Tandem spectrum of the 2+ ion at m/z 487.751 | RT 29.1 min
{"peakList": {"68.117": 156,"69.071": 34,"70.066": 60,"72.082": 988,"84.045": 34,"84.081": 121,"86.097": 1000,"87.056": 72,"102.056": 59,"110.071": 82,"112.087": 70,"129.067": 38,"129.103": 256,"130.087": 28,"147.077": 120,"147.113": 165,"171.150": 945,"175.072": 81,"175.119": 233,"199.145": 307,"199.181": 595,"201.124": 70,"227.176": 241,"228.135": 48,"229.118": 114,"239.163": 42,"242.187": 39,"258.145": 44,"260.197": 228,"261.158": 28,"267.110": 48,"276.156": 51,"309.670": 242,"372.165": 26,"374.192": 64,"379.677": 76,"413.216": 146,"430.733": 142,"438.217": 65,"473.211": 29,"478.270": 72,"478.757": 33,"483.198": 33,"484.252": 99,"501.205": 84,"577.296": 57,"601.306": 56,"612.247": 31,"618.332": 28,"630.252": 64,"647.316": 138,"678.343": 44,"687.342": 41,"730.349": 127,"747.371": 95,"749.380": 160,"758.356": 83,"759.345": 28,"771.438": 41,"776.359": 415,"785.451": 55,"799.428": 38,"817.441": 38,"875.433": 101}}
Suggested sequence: VVEYAHEK
Posterior probability: 0.99
Mods: none
Bonds covered: 7 of 7
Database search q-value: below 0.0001
From protein: Fructose-bisphosphate aldolase (fba, P67477)
Protein's organism: Staphylococcus aureus
Precursor neutral mass: 973.487 Da
Order not fixed by the main ion series: none
Peaks accounted for:
y1	147.113
y2	276.156
y3	413.216
y4	484.252
y5	647.316
y6	776.359
y7	875.433
y7(2+)	438.217
b2	199.145
y1-18	129.103
y1-17	130.087
y2-18	258.145
y6-18	758.356
y6-18(2+)	379.677
a2	171.150
int VE-28	201.124
int VE	229.118
int HE	267.110
int YAH	372.165
Imm-V	72.082
Imm-E-18	84.045
Imm-K-17	84.081
Imm-E	102.056
Imm-H	110.071

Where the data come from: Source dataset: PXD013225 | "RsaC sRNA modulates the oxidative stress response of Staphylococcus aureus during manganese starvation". Sample source (organism): Staphylococcus aureus. Sample details: material: cytoplasmic proteins; method: label-free nanoLC-MS/MS. The proteins underwent trypsin digestion.